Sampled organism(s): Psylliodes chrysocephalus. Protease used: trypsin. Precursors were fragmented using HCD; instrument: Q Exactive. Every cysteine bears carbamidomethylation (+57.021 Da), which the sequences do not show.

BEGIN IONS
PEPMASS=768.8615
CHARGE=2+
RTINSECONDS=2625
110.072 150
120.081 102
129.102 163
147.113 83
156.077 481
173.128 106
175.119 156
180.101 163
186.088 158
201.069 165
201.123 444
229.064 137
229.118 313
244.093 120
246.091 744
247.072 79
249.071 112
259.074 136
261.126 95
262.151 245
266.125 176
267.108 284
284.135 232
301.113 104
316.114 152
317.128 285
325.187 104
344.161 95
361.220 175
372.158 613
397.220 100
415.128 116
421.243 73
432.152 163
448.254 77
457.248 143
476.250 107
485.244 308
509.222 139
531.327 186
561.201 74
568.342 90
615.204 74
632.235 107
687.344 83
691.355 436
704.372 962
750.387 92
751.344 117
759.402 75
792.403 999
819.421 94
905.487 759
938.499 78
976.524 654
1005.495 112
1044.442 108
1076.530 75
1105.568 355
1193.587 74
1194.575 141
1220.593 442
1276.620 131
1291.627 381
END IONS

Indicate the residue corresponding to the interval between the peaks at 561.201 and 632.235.
The spacing of 71.034 matches alanine (A), whose residue mass is 71.037.

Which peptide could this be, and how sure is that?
{"MNADEALTCGLVSR": "confident"}

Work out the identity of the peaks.
175.119  y1
262.151  y2
361.220  y3
531.327  y5
691.355  y6
792.403  y7
905.487  y8
976.524  y9
1105.568  y10
1220.593  y11
1291.627  y12
246.091  b2
317.128  b3
432.152  b4
561.201  b5
632.235  b6
229.064  b2-NH3
415.128  b4-NH3
615.204  b6-NH3
186.088  int NA
301.113  int NAD
316.114  int ADE

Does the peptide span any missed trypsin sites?
No missed sites.